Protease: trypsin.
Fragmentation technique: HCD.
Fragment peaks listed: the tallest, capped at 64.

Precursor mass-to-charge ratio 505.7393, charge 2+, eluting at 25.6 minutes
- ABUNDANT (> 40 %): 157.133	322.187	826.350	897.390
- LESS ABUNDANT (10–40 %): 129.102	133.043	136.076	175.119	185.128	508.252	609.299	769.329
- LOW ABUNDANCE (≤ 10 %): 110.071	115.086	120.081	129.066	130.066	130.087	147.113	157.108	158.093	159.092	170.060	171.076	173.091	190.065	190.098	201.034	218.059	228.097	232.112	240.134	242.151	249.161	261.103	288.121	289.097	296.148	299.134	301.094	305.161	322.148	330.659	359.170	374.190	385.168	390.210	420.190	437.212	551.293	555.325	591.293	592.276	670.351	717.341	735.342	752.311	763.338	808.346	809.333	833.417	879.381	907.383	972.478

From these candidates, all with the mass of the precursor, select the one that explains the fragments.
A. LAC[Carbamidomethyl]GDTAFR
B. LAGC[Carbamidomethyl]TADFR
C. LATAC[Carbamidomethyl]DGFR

It's B: LAGC[Carbamidomethyl]TADFR.

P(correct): 0.99
Labelled peaks:
* 120.081 = immonium F
* 129.066 = internal AG
* 133.043 = immonium C(cam)
* 157.108 = y_1-H2O
* 157.133 = a_2
* 158.093 = y_1-NH3
* 173.091 = internal TA
* 175.119 = y_1
* 185.128 = b_2
* 190.065 = internal GC[Carbamidomethyl]-CO
* 218.059 = internal GC[Carbamidomethyl]
* 242.151 = b_3
* 288.121 = internal TAD
* 289.097 = internal AGC[Carbamidomethyl]
* 296.148 = y_5-H2O 2+
* 305.161 = y_2-NH3
* 322.187 = y_2
* 385.168 = y_6 2+
* 420.190 = y_3-NH3
* 437.212 = y_3
* 508.252 = y_4
* 591.293 = y_5-H2O
* 592.276 = y_5-NH3
* 609.299 = y_5
* 769.329 = y_6
* 808.346 = y_7-H2O
* 826.350 = y_7
* 879.381 = y_8-H2O
* 897.390 = y_8